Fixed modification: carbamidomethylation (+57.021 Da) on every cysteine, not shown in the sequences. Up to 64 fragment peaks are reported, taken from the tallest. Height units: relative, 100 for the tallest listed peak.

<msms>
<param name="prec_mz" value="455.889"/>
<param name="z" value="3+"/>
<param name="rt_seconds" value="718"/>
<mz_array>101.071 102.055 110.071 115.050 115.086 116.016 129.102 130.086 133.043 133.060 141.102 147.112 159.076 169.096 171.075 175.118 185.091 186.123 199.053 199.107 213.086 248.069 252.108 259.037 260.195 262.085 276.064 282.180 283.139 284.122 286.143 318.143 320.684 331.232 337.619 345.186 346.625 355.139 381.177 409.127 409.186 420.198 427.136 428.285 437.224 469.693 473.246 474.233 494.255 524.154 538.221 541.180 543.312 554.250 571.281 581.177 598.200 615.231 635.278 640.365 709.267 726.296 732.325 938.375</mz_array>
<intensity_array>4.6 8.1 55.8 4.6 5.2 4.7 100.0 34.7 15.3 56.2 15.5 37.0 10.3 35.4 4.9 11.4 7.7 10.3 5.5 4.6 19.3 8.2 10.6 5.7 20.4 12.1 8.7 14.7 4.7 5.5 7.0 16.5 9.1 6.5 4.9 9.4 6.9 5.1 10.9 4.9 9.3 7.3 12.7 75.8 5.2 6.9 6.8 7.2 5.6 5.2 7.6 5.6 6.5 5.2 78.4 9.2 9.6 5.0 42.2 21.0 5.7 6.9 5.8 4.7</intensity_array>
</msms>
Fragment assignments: 102.055 immonium E | 110.071 immonium H | 129.102 y1-H2O | 130.086 y1-NH3 | 133.043 a1 | 147.112 y1 | 260.195 y2 | 262.085 a2 | 282.180 int. PAL | 284.122 int. DPA | 320.684 y6++ | 331.232 y3 | 355.139 b6-NH3++ | 381.177 int. PDPA | 409.127 b3-H2O | 427.136 b3 | 428.285 y4 | 437.224 int. HNGK | 469.693 b8++ | 494.255 int. PDPAL | 524.154 b4-NH3 | 541.180 b4 | 543.312 y5 | 581.177 b5-NH3 | 598.200 b5 | 640.365 y6 | 709.267 b6-NH3 | 726.296 b6 | 938.375 b8
Proposed sequence: CEHNGKPDPALK, confident, 99%
Molecular formula: C57H92N18O19S
Monoisotopic mass: 1364.6507 Da
Share of listed intensity explained: 53%
Bond coverage: 9 of 11
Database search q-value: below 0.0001
Taxon: Mytilus edulis
Order taken from the database: C1-H3

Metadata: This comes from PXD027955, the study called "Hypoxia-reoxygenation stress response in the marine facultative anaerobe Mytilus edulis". The analysed material came from Mytilus edulis. Proteins were cut into peptides with trypsin. The mass spectrometer used for acquisition was Q Exactive.